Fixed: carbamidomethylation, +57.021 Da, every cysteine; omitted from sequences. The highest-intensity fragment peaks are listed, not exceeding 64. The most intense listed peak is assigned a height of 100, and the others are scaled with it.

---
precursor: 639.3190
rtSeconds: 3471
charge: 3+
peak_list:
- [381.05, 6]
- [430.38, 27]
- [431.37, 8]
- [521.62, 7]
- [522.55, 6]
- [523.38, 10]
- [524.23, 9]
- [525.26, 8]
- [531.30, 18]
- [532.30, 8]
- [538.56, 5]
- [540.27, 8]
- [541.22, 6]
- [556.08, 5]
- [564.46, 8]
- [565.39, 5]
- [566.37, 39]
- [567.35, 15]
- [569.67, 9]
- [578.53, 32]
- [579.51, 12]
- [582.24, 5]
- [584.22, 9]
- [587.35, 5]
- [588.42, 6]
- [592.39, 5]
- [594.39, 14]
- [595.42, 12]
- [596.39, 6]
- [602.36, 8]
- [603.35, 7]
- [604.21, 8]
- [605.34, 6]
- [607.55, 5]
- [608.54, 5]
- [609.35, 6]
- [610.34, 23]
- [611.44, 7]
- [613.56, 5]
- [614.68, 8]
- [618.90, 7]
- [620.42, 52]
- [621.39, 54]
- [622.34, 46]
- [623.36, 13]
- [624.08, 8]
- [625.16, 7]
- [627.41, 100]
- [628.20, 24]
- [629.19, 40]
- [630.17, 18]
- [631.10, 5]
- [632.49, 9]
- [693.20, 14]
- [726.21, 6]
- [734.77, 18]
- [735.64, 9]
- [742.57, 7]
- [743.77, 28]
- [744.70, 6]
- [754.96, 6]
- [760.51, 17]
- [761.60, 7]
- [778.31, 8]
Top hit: KVQAEDEAN(+0.98)GLQTTPASR, less likely
Marked peaks:
430.38  y(4)
431.37  y(4) 13C
523.38  y(10)^2
531.30  y(5)
532.30  y(5) 13C
632.49  y(6)
760.51  y(7)
761.60  y(7) 13C

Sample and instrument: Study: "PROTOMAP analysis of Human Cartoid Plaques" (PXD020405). The biological material was derived from Homo sapiens. Experimental condition: material: carotid atherosclerotic plaque tissue; clinical group: carotid atherosclerosis; method: SDS-PAGE in-gel tryptic digest, label-free LC-MS/MS; fraction: gel band 15. Proteins were digested with trypsin. Dissociation method: CID. MS2 resolution: low (0.5 m/z tolerance).